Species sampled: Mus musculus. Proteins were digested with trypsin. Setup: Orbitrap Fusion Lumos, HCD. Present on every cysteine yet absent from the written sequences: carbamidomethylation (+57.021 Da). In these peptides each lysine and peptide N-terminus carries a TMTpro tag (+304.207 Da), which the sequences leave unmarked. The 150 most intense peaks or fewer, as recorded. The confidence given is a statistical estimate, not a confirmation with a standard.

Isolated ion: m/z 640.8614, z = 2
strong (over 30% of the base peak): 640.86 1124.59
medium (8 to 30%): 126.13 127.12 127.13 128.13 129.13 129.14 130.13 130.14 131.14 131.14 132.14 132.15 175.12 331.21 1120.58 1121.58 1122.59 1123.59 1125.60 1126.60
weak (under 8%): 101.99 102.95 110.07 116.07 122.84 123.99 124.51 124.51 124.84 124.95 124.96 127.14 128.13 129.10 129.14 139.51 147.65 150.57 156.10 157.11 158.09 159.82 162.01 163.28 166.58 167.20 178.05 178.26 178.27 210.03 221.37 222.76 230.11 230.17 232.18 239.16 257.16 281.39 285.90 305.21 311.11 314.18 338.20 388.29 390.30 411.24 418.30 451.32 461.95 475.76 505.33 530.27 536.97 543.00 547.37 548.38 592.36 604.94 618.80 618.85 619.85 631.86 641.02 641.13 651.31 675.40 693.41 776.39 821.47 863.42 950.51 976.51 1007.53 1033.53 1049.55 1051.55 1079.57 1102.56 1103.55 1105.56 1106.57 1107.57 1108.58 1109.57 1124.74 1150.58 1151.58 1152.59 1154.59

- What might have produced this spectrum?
  LSSTQEGVR
How sure: 0.99
Close rivals: none

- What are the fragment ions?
  reporter ion = 126.13 | reporter ion = 127.12 | reporter ion = 127.13 | reporter ion = 127.14 | reporter ion = 128.13 | reporter ion = 128.13 | reporter ion = 129.13 | reporter ion = 129.14 | reporter ion = 129.14 | reporter ion = 130.13 | reporter ion = 130.14 | reporter ion = 131.14 | reporter ion = 131.14 | reporter ion = 132.14 | reporter ion = 132.15 | y1-H2O = 157.11 | y1-NH3 = 158.09 | y1 = 175.12 | y2-NH3 = 257.16 | tag ion = 305.21 | y3-NH3 = 314.18 | y3 = 331.21 | a1 = 390.30 | b1 = 418.30 | b2 = 505.33 | b3 = 592.36 | prec-H2O^2 = 631.86 | prec^2 = 640.86 | b4-H2O = 675.40 | b4 = 693.41 | y7 = 776.39 | b5 = 821.47 | y8 = 863.42 | b6 = 950.51 | b7 = 1007.53